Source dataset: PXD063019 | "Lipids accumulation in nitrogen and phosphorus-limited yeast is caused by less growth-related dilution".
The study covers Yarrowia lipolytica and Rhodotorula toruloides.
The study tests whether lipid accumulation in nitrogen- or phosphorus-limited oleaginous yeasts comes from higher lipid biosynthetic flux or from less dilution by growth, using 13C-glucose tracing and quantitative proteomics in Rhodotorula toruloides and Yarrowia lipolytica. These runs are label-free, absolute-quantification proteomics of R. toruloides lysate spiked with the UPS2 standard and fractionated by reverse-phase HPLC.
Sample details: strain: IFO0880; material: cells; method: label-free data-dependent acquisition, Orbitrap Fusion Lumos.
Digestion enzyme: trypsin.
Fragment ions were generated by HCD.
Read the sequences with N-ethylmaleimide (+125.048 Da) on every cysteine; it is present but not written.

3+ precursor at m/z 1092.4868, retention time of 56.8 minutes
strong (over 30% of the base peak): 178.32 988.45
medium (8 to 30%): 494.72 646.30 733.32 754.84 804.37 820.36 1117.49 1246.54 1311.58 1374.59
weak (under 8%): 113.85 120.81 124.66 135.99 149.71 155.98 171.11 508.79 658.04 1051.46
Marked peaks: y5+ = 646.30, y6+ +S = 733.32, y7+ +S = 820.36, y9+ +PA = 988.45, y9++ = 494.72, y10+ +E = 1117.49, y11+ +E = 1246.54, y12+ +Q = 1374.59, b13+ = 1311.58, b15-H2O++ = 754.84, b16-H2O++ = 804.37, internal-GL = 171.11
Sequence: ASPSPYGSHEQGLNTVFEQEEPASSPEMNR [strong]
Modified residues: none
Monoisotopic mass: 3274.4473 Da
Intensity explained: 76%
Cleavages seen: 8 of 29
Order not fixed by the main ion series: A1-L13, N14-E18, P22-A23, P26-R30